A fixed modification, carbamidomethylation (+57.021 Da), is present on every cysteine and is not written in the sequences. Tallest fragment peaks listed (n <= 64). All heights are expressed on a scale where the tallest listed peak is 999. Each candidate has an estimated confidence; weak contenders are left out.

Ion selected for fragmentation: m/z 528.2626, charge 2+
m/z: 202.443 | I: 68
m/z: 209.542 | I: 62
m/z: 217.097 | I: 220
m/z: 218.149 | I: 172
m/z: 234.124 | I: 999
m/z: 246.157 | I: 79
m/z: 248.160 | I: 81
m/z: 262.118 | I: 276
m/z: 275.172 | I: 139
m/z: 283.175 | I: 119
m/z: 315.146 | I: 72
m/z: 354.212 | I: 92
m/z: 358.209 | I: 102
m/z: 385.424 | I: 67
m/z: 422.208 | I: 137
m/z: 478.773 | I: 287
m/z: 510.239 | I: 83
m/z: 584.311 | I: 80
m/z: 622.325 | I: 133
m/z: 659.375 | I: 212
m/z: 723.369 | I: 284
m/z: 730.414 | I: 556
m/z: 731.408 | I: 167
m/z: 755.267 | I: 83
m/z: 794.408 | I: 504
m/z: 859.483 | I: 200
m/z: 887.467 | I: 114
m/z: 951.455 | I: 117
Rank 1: NFATK[Lactyl]M[Oxidation]GAK
Confidence: moderate
Interpreted peaks: 218.149 y2, 234.124 a2, 262.118 b2, 275.172 y3, 315.146 b3-H2O, 358.209 y4-CH4SO, 422.208 y4, 622.325 y5, 659.375 y6-CH4SO, 723.369 y6, 730.414 y7-CH4SO, 794.408 y7

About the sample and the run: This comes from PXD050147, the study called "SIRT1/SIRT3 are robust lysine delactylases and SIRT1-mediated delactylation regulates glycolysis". Organism of origin: Homo sapiens. HepG2 cell lysates were digested in solution with trypsin. Peptides were enriched with pan anti-Kla or pan anti-Kac antibody beads in NETN buffer, eluted with 0.1% TFA, and analysed label-free on a Q Exactive HF. The sample: strain: HepG2; material: cells; health: hepatoblastoma; genotype: SIRT1 knockout; extract: lysine lactylation peptide enrichment (pan anti-Kla). Protease: trypsin. Instrument = Q Exactive HF; fragmentation = HCD.